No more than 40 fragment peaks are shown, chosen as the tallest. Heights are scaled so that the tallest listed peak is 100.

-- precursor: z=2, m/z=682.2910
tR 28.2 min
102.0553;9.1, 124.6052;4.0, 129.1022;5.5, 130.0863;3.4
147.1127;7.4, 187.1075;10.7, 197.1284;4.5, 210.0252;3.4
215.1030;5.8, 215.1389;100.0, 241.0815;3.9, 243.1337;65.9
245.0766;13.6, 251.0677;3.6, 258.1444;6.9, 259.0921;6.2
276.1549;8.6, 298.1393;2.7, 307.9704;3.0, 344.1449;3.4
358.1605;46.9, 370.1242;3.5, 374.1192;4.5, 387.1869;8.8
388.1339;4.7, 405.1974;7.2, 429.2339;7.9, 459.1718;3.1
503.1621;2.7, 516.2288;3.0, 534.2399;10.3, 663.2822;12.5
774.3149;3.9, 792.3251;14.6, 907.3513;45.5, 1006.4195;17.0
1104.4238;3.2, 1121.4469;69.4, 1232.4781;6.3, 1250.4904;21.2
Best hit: IEDVDEEEEEK
Posterior probability: 99%
Modifications: none | Molecular formula: C55H86N12O28 | Error: -0.0 ppm | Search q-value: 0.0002 | Organism: Porites lobata | Neutral mass: 1362.567 Da | Order not fixed by the main ion series: none
Peak identities: y1 = 147.1127 | y2 = 276.1549 | y3 = 405.1974 | y4 = 534.2399 | y5 = 663.2822 | y6 = 792.3251 | y7 = 907.3513 | y8 = 1006.4195 | y9 = 1121.4469 | y10 = 1250.4904 | b2 = 243.1337 | b3 = 358.1605 | y1-18 = 129.1022 | y1-17 = 130.0863 | y2-18 = 258.1444 | y3-18 = 387.1869 | y4-18 = 516.2288 | y6-18 = 774.3149 | y9-17 = 1104.4238 | y10-18 = 1232.4781 | a2 = 215.1389 | internal DV-28 = 187.1075 | internal DV = 215.1030 | internal EE-18 = 241.0815 | internal ED = 245.0766 | internal EE = 259.0921 | internal EDV = 344.1449 | internal EEE-18 = 370.1242 | internal DEE = 374.1192 | internal EEE = 388.1339 | internal EDVD = 459.1718 | internal DEEE = 503.1621 | Imm-E = 102.0553

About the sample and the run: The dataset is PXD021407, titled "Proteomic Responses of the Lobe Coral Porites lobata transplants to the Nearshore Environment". The sample was taken from Porites lobata. Experimental condition: material: coral fragment; extract: host S9 post-mitochondrial protein fraction, tryptic digest. The protease here was trypsin. Fragmentation: HCD; instrument: Q Exactive.